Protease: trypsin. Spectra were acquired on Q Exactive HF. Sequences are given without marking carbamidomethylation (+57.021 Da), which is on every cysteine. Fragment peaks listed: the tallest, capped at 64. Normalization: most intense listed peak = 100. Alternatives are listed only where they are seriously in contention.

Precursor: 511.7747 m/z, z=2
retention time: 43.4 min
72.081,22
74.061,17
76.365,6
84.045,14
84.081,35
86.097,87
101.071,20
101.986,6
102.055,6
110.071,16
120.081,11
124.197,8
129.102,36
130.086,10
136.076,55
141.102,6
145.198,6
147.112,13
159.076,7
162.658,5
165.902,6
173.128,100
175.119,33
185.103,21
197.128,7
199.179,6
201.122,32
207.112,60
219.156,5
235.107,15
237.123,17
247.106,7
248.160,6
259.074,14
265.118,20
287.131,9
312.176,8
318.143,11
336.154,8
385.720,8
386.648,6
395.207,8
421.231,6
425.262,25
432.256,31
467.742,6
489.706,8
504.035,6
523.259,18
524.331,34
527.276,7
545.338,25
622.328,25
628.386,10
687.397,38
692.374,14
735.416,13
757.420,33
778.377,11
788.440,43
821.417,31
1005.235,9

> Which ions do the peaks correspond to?
175.119,y1 +R
312.176,y2 +H
425.262,y3 +L
524.331,y4 +V
687.397,y5 +Y
788.440,y6 +T
235.107,b2 +AY
336.154,b3 +T
385.720,y6-H2O 2+
467.742,y7-NH3 2+
318.143,b3-H2O
207.112,a2
72.081,imm. V
74.061,imm. T
86.097,imm. L/I
110.071,imm. H
136.076,imm. Y

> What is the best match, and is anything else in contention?
  AYTYVLHR - confident

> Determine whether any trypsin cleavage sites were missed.
No.

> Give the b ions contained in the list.
b2 and b3.